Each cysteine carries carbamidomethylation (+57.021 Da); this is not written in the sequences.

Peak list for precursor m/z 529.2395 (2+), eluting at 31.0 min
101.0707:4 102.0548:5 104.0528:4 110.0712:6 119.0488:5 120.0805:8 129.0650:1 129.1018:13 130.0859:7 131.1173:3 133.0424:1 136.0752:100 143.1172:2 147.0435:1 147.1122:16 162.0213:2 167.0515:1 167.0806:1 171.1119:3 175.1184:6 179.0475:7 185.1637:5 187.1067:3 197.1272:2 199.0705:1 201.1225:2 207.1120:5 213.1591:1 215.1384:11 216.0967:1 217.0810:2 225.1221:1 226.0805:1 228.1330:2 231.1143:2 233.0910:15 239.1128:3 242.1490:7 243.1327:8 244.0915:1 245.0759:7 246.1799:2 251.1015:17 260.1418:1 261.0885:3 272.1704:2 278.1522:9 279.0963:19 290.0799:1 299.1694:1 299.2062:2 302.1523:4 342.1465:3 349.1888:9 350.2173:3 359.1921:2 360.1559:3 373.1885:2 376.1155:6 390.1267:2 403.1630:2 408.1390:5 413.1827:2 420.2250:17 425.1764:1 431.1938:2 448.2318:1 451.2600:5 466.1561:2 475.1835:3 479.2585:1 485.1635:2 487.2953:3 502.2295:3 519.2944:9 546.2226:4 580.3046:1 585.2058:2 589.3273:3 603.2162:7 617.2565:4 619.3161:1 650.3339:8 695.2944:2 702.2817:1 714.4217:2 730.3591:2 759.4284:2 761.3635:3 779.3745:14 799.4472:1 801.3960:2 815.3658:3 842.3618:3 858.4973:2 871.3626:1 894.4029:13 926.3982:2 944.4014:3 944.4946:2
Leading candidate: YDEMVAAMK (very strong, 99%)
Mods: none
Matched intensity: 62%
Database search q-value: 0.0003
Protein match: 14-3-3-like protein (LOC116304787, A0A6P8IWK4)
Order not fixed by the main ion series: none
Peak annotations: 102.0548 [imm E], 104.0528 [imm M], 129.1018 [y(1)-18], 130.0859 [y(1)-17], 136.0752 [imm Y], 143.1172 [internal VA-28], 147.1122 [y(1)], 171.1119 [internal VA], 217.0810 [internal DE-28], 231.1143 [internal MV], 242.1490 [internal VAA], 245.0759 [internal DE], 251.1015 [a(2)], 260.1418 [y(2)-18], 261.0885 [b(2)-18], 278.1522 [y(2)], 279.0963 [b(2)], 302.1523 [internal MVA], 342.1465 [internal EMV-18], 349.1888 [y(3)], 360.1559 [internal EMV], 373.1885 [internal MVAA], 376.1155 [internal DEM], 390.1267 [b(3)-18], 408.1390 [b(3)], 420.2250 [y(4)], 431.1938 [internal EMVA], 475.1835 [internal DEMV], 519.2944 [y(5)], 650.3339 [y(6)], 761.3635 [y(7)-18], 779.3745 [y(7)], 894.4029 [y(8)]

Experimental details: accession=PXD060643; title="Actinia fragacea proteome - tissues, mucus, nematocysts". The sample is from Actinia fragacea. Peptides were produced with trypsin as the protease. Tandem mass spectra were obtained on Q Exactive HF.